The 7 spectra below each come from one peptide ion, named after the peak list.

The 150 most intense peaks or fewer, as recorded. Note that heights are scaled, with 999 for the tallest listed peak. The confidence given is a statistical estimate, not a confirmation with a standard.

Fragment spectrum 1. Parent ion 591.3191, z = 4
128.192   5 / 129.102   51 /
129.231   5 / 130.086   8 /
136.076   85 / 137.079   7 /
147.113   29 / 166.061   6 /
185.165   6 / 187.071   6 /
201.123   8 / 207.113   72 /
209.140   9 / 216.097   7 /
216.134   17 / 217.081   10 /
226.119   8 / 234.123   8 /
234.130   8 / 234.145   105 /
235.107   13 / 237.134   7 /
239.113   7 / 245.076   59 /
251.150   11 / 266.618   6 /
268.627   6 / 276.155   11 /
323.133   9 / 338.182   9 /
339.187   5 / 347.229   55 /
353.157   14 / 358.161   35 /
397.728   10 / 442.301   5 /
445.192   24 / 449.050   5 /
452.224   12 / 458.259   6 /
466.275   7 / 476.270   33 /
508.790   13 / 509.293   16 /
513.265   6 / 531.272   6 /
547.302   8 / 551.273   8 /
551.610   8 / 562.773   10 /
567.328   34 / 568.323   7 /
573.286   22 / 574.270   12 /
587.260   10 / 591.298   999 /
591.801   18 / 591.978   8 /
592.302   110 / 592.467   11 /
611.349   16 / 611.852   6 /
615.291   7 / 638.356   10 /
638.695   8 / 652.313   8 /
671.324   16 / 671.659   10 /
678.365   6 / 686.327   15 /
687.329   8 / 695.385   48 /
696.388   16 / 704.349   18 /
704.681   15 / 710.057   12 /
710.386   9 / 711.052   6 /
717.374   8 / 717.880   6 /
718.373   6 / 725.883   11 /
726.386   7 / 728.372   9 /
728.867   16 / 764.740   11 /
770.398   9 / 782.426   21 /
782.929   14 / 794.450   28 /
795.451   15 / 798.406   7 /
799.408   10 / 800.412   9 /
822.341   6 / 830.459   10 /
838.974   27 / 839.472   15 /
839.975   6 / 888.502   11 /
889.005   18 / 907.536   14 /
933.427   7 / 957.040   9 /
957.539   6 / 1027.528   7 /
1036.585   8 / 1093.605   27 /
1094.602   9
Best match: AYNTHVIIDNKGEIVQTYRK [very high, 99%]
Fragment assignments: 147.113: y1, 466.275: y3, 567.328: y4, 695.385: y5, 794.450: y6, 397.728: y6^2, 907.536: y7, 1036.585: y8, 1093.605: y9, 547.302: y9^2, 611.349: y10^2, 725.883: y12^2, 782.426: y13^2, 838.974: y14^2, 888.502: y15^2, 957.040: y16^2, 638.356: y16^3, 710.057: y18^3, 235.107: b2, 587.260: b5, 686.327: b6, 799.408: b7, 1027.528: b9, 728.372: b13^2, 129.102: y1-H2O, 130.086: y1-NH3, 678.365: y5-NH3, 717.374: y12-NH3^2, 830.459: y14-NH3^2, 562.773: b10-NH3^2, 207.113: a2, 187.071: GE internal, 209.140: HV-CO internal, 216.097: NT internal, 237.134: HV internal, 239.113: TH internal, 338.182: THV internal, 353.157: NTH internal, 452.224: NTHV internal, 136.076: immonium Y, 137.079: immonium Y isotope, 611.852: y10^2 isotope, 638.695: y16^3 isotope, 687.329: b6 isotope, 696.388: y5 isotope, 710.386: y18^3 isotope, 717.880: y12-NH3^2 isotope, 726.386: y12^2 isotope, 782.929: y13^2 isotope, 795.451: y6 isotope, 800.412: b7 isotope, 839.472: y14^2 isotope, 839.975: y14^2 2nd isotope, 889.005: y15^2 isotope, 957.539: y16^2 isotope, 1094.602: y9 isotope

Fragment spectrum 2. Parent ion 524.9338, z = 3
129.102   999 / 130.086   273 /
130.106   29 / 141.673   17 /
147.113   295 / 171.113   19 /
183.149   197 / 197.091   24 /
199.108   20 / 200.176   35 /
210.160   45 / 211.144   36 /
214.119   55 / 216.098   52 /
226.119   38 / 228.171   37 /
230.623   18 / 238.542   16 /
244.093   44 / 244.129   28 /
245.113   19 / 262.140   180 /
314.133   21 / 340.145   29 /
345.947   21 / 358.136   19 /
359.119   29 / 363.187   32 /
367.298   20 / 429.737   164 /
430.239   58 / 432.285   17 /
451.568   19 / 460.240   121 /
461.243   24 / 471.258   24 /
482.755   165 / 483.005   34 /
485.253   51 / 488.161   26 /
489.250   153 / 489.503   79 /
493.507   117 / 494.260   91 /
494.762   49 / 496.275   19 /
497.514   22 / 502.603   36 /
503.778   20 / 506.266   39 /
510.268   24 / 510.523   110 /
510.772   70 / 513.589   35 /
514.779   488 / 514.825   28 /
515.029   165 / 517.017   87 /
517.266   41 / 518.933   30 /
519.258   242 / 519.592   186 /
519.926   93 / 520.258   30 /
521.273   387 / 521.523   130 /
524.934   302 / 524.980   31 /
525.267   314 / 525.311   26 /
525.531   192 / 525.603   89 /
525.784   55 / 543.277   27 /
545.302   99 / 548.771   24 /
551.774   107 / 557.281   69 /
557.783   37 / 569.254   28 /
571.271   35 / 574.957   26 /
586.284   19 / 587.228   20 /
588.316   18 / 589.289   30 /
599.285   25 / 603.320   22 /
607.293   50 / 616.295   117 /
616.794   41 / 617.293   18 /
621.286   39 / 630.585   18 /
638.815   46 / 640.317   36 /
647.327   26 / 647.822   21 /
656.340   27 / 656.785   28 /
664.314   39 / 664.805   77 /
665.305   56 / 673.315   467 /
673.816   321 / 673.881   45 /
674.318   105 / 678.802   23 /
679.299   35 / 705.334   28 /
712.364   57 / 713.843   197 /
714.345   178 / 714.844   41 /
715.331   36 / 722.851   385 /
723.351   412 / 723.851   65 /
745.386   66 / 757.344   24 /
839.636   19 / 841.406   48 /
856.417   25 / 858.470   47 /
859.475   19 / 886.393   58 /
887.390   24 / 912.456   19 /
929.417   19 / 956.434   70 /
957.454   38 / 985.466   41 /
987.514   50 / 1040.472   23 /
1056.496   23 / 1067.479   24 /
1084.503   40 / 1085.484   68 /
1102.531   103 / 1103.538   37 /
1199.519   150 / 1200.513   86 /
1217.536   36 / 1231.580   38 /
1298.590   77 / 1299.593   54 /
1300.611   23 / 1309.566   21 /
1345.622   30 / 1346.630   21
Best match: KVNEDELREPTDK [very high, 99%]
Fragment assignments: 147.113: y1, 262.140: y2, 363.187: y3, 460.240: y4, 230.623: y4^2, 589.289: y5, 745.386: y6, 858.470: y7, 429.737: y7^2, 987.514: y8, 494.260: y8^2, 1102.531: y9, 551.774: y9^2, 1231.580: y10, 616.295: y10^2, 1345.622: y11, 673.315: y11^2, 722.851: y12^2, 228.171: b2, 471.258: b4, 586.284: b5, 715.331: b6, 557.281: b9^2, 713.843: b12^2, 129.102: y1-H2O, 130.086: y1-NH3, 244.129: y2-H2O, 245.113: y2-NH3, 571.271: y5-H2O, 485.253: y8-H2O^2, 607.293: y10-H2O^2, 664.314: y11-H2O^2, 664.805: y11-NH3^2, 210.160: b2-H2O, 211.144: b2-NH3, 569.254: b5-NH3, 548.771: b9-NH3^2, 647.327: b11-H2O^2, 705.334: b12-NH3^2, 200.176: a2, 518.933: p-H2O^3, 519.258: p-NH3^3, 524.934: p^3, 171.113: PT-CO internal, 199.108: PT internal, 214.119: VN internal, 216.098: NE-CO internal, 244.093: NE internal, 314.133: PTD internal, 359.119: NED internal, 488.161: NEDE internal, 130.106: y1-H2O isotope, 430.239: y7^2 isotope, 461.243: y4 isotope, 494.762: y8^2 isotope, 519.592: p-NH3^3 isotope, 519.926: p-NH3^3 2nd isotope, 520.258: p-NH3^3 3rd isotope, 525.267: p^3 isotope, 525.603: p^3 2nd isotope, 557.783: b9^2 isotope, 616.794: y10^2 isotope, 617.293: y10^2 2nd isotope, 665.305: y11-NH3^2 isotope, 673.816: y11^2 isotope, 674.318: y11^2 2nd isotope, 714.345: b12^2 isotope, 714.844: b12^2 2nd isotope, 723.351: y12^2 isotope, 723.851: y12^2 2nd isotope, 859.475: y7 isotope, 1103.538: y9 isotope, 1346.630: y11 isotope

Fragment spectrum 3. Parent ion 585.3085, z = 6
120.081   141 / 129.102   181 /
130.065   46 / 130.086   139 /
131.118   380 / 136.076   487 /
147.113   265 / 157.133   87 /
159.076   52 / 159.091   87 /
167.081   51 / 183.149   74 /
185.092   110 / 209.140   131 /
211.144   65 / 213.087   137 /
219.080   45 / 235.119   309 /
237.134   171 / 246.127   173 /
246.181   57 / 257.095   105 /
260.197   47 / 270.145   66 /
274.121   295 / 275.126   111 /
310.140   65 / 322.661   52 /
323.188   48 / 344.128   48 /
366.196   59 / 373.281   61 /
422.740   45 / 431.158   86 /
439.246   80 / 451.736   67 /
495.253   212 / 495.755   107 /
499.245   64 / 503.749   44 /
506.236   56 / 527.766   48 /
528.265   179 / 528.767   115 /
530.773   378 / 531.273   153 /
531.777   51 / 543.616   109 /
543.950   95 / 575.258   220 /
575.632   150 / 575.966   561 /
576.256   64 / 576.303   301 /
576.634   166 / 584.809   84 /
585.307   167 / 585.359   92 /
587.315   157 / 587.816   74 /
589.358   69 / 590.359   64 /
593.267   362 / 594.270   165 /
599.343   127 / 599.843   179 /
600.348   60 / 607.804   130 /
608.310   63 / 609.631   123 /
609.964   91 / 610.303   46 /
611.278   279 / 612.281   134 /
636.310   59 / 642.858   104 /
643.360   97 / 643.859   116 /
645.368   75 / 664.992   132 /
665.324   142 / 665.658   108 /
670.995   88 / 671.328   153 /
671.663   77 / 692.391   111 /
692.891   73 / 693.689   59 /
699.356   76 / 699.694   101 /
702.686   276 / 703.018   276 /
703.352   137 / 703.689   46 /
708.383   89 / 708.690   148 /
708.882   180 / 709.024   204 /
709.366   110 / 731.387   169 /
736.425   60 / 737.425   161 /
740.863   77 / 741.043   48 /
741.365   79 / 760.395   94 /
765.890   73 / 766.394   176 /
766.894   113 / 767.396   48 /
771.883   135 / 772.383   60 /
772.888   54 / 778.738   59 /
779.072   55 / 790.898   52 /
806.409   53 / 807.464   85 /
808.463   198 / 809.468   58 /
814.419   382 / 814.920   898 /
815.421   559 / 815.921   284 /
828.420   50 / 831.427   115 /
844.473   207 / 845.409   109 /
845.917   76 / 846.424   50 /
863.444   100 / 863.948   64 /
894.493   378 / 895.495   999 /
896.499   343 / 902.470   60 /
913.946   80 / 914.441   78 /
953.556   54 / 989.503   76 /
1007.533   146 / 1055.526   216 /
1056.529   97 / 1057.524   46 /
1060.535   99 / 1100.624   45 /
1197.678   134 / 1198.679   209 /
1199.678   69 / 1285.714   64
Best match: HVLEGHDRGVNWAAFHPSLPLIASAADDRQVK [very high, 99%]
Fragment assignments: 147.113: y1, 246.181: y2, 645.368: y5, 323.188: y5^2, 760.395: y6, 831.427: y7, 902.470: y8, 451.736: y8^2, 989.503: y9, 495.253: y9^2, 1060.535: y10, 530.773: y10^2, 587.315: y11^2, 643.859: y12^2, 237.134: b2, 607.804: b11^2, 771.883: b14^2, 845.409: b15^2, 913.946: b16^2, 609.631: b16^3, 670.995: b18^3, 708.690: b19^3, 741.043: b20^3, 778.738: b21^3, 129.102: y1-H2O, 130.086: y1-NH3, 209.140: a2, 585.307: p^6, 120.081: immonium F, 159.091: immonium W, 495.755: y9^2 isotope, 531.273: y10^2 isotope, 531.777: y10^2 2nd isotope, 587.816: y11^2 isotope, 608.310: b11^2 isotope, 609.964: b16^3 isotope, 610.303: b16^3 2nd isotope, 671.328: b18^3 isotope, 671.663: b18^3 2nd isotope, 709.024: b19^3 isotope, 772.383: b14^2 isotope, 772.888: b14^2 2nd isotope, 779.072: b21^3 isotope, 845.917: b15^2 isotope, 846.424: b15^2 2nd isotope, 914.441: b16^2 isotope

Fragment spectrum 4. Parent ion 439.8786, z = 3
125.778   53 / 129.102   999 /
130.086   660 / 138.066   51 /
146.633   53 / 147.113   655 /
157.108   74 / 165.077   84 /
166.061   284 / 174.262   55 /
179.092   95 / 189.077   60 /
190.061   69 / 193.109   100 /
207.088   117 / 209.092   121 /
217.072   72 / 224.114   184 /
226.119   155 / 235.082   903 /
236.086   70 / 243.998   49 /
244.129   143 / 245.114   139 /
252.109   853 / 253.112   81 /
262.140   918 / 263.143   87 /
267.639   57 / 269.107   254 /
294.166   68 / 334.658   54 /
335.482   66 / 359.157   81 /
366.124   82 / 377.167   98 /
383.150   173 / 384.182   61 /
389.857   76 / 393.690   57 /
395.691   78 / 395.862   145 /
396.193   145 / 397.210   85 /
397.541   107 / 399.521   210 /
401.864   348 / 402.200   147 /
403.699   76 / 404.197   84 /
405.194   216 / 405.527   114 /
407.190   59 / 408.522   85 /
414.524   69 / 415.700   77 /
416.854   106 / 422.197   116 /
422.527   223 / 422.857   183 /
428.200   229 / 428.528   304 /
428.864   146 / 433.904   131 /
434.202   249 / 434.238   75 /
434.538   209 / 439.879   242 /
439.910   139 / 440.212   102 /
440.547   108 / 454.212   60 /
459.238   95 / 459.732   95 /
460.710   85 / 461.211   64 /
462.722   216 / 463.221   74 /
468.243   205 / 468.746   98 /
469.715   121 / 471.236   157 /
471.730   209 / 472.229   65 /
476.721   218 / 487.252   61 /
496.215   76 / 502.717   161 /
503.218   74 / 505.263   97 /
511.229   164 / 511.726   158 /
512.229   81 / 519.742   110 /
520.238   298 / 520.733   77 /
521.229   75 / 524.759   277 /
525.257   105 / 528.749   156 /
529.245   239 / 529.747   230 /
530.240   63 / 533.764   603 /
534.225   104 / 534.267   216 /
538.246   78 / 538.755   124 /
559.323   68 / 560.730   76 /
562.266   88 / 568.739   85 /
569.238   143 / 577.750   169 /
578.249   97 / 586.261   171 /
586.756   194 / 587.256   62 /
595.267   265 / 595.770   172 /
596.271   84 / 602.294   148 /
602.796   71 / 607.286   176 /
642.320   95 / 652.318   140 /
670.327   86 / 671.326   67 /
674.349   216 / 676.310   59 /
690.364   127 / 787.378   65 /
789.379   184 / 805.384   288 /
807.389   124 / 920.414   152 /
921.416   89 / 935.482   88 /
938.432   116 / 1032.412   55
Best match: NHMHRHKDDK [very high, 99%]
Fragment assignments: 147.113: y1, 262.140: y2, 377.167: y3, 505.263: y4, 642.320: y5, 935.482: y7, 468.243: y7^2, 533.764: y8^2, 602.294: y9^2, 401.864: y9^3, 252.109: b2, 383.150: b3, 676.310: b5, 407.190: b6^2, 471.236: b7^2, 528.749: b8^2, 586.261: b9^2, 129.102: y1-H2O, 130.086: y1-NH3, 244.129: y2-H2O, 245.114: y2-NH3, 359.157: y3-H2O, 487.252: y4-H2O, 459.238: y7-H2O^2, 459.732: y7-NH3^2, 524.759: y8-H2O^2, 235.082: b2-NH3, 366.124: b3-NH3, 462.722: b7-NH3^2, 519.742: b8-H2O^2, 520.238: b8-NH3^2, 577.750: b9-NH3^2, 224.114: a2, 434.202: p-NH3^3, 439.879: p^3, 269.107: HM internal, 294.166: HR internal, 496.215: HKDD internal, 559.323: HRHK internal, 562.266: HMHR internal, 236.086: b2-NH3 isotope, 253.112: b2 isotope, 263.143: y2 isotope, 402.200: y9^3 isotope, 434.538: p-NH3^3 isotope, 440.212: p^3 isotope, 440.547: p^3 2nd isotope, 463.221: b7-NH3^2 isotope, 468.746: y7^2 isotope, 525.257: y8-H2O^2 isotope, 534.267: y8^2 isotope, 578.249: b9-NH3^2 isotope, 602.796: y9^2 isotope

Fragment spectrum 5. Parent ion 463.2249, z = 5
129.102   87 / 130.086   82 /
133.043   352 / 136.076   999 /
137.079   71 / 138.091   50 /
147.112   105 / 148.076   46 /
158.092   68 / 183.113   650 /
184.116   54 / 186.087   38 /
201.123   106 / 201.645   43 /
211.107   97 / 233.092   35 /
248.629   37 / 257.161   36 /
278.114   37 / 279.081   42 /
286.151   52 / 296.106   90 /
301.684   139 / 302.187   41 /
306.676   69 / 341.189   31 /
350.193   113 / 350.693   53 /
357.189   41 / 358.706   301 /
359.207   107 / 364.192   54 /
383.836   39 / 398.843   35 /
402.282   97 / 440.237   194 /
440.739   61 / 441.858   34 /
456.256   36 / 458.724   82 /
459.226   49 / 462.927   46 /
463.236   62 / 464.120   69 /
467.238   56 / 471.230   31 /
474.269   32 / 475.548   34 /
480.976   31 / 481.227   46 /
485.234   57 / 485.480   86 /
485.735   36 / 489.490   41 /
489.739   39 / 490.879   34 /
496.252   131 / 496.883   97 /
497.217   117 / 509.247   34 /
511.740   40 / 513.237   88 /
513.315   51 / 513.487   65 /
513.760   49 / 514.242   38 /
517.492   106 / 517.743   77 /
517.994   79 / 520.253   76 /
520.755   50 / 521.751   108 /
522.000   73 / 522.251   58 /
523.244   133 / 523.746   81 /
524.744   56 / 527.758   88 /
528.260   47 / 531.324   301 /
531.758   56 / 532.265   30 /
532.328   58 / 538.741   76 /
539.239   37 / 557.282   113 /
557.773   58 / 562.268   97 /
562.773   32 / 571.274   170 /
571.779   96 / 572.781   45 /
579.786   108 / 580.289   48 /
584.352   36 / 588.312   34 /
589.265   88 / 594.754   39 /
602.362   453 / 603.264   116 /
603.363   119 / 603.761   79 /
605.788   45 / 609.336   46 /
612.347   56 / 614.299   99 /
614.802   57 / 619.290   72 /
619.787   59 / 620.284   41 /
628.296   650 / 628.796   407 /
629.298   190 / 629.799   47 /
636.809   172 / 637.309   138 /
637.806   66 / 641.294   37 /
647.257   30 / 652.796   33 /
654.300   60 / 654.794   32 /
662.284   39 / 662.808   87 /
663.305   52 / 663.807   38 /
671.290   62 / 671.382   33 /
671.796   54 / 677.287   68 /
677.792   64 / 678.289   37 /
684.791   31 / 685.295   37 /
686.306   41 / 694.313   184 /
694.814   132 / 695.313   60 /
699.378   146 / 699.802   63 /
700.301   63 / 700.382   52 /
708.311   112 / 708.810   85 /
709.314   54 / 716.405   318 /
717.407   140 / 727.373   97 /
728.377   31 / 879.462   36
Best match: EVERIC(cam)RESNC(cam)YNAERVK [high, 90%]
Fragment assignments: 147.112: y1, 402.282: y3, 201.645: y3^2, 531.324: y4, 602.362: y5, 301.684: y5^2, 716.405: y6, 358.706: y6^2, 879.462: y7, 440.237: y7^2, 520.253: y8^2, 509.247: y12^3, 129.102: y1-H2O, 130.086: y1-NH3, 513.315: y4-H2O, 257.161: y4-H2O^2, 584.352: y5-H2O, 699.378: y6-NH3, 350.193: y6-NH3^2, 511.740: y8-NH3^2, 211.107: b2-H2O, 496.252: b4-H2O, 248.629: b4-H2O^2, 609.336: b5-H2O, 527.758: b8-H2O^2, 571.274: b9-H2O^2, 628.296: b10-H2O^2, 708.311: b11-H2O^2, 201.123: a2, 158.092: NA-CO internal, 186.087: NA internal, 278.114: YN internal, 286.151: ER internal, 357.189: AER internal, 456.256: AERV internal, 471.230: NAER internal, 133.043: immonium C(cam), 136.076: immonium Y, 137.079: immonium Y isotope, 302.187: y5^2 isotope, 350.693: y6-NH3^2 isotope, 359.207: y6^2 isotope, 440.739: y7^2 isotope, 520.755: y8^2 isotope, 528.260: b8-H2O^2 isotope, 532.328: y4 isotope, 571.779: b9-H2O^2 isotope, 603.363: y5 isotope, 628.796: b10-H2O^2 isotope, 629.298: b10-H2O^2 2nd isotope, 629.799: b10-H2O^2 3rd isotope, 700.382: y6-NH3 isotope, 708.810: b11-H2O^2 isotope, 709.314: b11-H2O^2 2nd isotope, 717.407: y6 isotope

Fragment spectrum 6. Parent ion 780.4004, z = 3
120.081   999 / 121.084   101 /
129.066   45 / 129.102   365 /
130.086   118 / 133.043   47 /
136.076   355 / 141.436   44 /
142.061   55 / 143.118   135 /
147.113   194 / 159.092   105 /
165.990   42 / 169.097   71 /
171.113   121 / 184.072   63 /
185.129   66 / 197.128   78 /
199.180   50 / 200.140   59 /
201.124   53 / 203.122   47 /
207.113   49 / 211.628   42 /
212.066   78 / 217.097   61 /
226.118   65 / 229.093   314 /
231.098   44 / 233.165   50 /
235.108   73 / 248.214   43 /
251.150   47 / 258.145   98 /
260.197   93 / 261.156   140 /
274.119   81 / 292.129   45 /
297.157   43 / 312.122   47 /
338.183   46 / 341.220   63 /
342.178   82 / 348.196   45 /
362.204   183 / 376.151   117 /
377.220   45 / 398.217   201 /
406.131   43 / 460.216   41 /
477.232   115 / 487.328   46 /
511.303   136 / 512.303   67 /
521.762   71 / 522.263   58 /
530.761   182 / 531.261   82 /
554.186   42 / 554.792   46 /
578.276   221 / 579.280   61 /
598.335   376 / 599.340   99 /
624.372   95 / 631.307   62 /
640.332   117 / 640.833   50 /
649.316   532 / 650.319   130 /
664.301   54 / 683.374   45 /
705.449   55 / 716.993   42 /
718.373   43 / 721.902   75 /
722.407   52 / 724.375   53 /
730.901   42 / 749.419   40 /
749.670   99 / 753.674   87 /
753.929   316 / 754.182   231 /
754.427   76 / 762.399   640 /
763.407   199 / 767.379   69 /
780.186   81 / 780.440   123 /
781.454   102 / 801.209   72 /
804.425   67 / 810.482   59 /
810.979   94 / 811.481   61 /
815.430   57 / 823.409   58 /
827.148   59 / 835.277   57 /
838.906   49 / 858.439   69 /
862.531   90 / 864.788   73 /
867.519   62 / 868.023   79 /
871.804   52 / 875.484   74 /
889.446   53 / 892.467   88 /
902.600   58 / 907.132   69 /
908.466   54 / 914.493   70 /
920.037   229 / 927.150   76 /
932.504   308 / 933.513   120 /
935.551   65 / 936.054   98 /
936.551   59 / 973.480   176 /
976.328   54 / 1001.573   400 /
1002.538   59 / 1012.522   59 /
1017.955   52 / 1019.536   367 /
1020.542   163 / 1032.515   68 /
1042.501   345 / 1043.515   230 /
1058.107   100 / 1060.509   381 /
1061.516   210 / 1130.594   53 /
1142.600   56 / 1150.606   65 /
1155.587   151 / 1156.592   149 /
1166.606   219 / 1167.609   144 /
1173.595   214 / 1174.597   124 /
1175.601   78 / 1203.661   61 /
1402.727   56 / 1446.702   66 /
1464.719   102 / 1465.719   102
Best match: FIHLSPYDSIFSGILATDTNK [very high, 99%]
Fragment assignments: 147.113: y1, 362.204: y3, 477.232: y4, 578.276: y5, 649.316: y6, 762.399: y7, 875.484: y8, 932.504: y9, 1019.536: y10, 1166.606: y11, 398.217: b3, 511.303: b4, 598.335: b5, 348.196: b6^2, 973.480: b8, 1060.509: b9, 530.761: b9^2, 1173.595: b10, 1464.719: b13, 129.102: y1-H2O, 130.086: y1-NH3, 631.307: y6-H2O, 914.493: y9-H2O, 1042.501: b9-H2O, 1155.587: b10-H2O, 1446.702: b13-H2O, 233.165: a2, 1032.515: a9, 143.118: GI-CO internal, 171.113: GI internal, 185.129: LA internal, 201.124: LS internal, 207.113: FS-CO internal, 217.097: FS-H2O internal, 235.108: FS internal, 251.150: IH internal, 258.145: SGI internal, 274.119: FSG-H2O internal, 292.129: FSG internal, 338.183: HLS internal, 376.151: PYD internal, 120.081: immonium F, 136.076: immonium Y, 121.084: immonium F isotope, 512.303: b4 isotope, 531.261: b9^2 isotope, 579.280: y5 isotope, 599.340: b5 isotope, 650.319: y6 isotope, 763.407: y7 isotope, 933.513: y9 isotope, 1020.542: y10 isotope, 1061.516: b9 isotope, 1156.592: b10-H2O isotope, 1167.609: y11 isotope, 1174.597: b10 isotope, 1175.601: b10 2nd isotope, 1465.719: b13 isotope

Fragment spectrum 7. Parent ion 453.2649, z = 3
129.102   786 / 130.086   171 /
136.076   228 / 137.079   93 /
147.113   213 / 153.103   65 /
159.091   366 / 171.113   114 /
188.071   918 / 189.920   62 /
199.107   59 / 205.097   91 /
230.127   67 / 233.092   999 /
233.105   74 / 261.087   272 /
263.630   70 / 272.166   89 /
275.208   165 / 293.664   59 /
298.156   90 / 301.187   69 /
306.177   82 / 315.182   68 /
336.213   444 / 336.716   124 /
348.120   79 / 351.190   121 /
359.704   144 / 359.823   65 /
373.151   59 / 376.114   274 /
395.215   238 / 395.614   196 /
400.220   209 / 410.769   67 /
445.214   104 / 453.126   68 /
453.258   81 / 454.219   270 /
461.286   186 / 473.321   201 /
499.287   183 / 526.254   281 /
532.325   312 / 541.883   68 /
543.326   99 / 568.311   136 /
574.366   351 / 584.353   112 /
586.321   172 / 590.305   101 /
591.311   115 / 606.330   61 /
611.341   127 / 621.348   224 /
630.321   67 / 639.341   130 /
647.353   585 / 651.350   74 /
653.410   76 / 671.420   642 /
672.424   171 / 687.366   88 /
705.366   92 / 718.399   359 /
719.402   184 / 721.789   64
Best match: KGDVVSTPTGIRK [very high, 99%]
Fragment assignments: 147.113: y1, 473.321: y4, 574.366: y5, 671.420: y6, 336.213: y6^2, 400.220: b4, 499.287: b5, 586.321: b6, 293.664: b6^2, 687.366: b7, 129.102: y1-H2O, 130.086: y1-NH3, 653.410: y6-H2O, 568.311: b6-H2O, 336.716: y6^2 isotope, 672.424: y6 isotope

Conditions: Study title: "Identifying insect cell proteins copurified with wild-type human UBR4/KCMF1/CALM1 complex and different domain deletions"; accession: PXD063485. The material is from Trichoplusia ni. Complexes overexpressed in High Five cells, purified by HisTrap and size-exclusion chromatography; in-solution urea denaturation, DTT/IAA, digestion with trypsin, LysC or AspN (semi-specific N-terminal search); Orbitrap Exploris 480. The sample: strain: High Five cells; material: purified recombinant human UBR4/KCMF1/CALM1 complex with copurified insect proteins; extract: HisTrap affinity and size-exclusion purification. The digesting enzyme was trypsin. Instrument used: Orbitrap Exploris 480. Fragmentation used: HCD.